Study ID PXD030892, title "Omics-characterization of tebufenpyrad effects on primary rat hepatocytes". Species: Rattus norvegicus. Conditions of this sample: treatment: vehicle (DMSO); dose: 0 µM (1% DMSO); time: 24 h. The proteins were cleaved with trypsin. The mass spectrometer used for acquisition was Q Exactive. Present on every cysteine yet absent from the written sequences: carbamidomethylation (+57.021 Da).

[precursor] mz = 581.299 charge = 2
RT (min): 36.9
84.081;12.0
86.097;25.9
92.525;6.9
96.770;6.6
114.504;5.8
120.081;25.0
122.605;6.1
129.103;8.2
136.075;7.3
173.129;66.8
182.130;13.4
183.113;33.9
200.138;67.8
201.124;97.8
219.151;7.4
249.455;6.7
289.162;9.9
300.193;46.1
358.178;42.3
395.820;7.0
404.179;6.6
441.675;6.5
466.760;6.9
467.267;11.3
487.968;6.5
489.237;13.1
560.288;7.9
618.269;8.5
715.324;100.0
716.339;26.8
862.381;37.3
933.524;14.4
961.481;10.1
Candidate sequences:
1. SLVFPEAENR 98%
PTMs: none | Formula: C51H80N14O17 | Monoisotopic mass: 1160.5826 Da | Protein match: Ornithine transcarbamylase, mitochondrial (Otc, P00481)
Fragment matches: 86.097 imm(L/I) | 120.081 imm(F) | 173.129 a2 | 183.113 b2-H2O | 201.124 b2 | 289.162 y2 | 300.193 b3 | 358.178 y6++ | 489.237 y4 | 715.324 y6 | 961.481 y8